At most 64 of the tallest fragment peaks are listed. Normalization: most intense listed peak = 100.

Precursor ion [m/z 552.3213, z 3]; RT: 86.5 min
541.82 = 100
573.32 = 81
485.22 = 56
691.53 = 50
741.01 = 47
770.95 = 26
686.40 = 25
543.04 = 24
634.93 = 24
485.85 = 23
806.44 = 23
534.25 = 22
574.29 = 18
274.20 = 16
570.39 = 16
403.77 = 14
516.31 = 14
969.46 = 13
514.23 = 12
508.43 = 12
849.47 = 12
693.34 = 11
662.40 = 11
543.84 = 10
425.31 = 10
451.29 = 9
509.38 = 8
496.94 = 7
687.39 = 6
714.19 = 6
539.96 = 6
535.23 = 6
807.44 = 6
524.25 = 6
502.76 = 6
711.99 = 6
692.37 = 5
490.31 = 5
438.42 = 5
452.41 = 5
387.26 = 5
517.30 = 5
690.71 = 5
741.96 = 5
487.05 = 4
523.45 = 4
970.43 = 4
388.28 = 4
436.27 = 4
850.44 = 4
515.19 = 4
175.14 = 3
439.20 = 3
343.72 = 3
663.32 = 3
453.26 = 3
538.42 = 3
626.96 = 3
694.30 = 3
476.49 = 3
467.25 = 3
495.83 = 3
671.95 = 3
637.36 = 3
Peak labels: 175.14 (y1); 274.20 (y2); 387.26 (y3); 516.31 (y4); 573.32 (y5); 686.40 (y6); 343.72 (y6^2+); 849.47 (y7); 425.31 (y7^2+); 436.27 (b1); 693.34 (b4); 806.44 (b5); 403.77 (b5^2+); 969.46 (b6); 485.22 (b6^2+); 541.82 (b7^2+); 570.39 (b8^2+); 634.93 (b9^2+); 691.53 (b10^2+); 741.01 (b11^2+); 517.30 (y4 isotope); 574.29 (y5 isotope); 687.39 (y6 isotope); 694.30 (b4 isotope); 807.44 (b5 isotope); 850.44 (y7 isotope); 970.43 (b6 isotope)
What it could be:
1. [+304.2071]-MISGLYLGELVR	0.99
Formula: C69[13C]7H128N16[15N]2O20S; Precursor error: -1.7 ppm; Share of listed intensity explained: 67%; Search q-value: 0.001

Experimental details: The sample under study is from Homo sapiens. The enzyme used for digestion was trypsin. Instrument and fragmentation method: Orbitrap Eclipse, CID. MS2 resolution: low (0.5 m/z tolerance).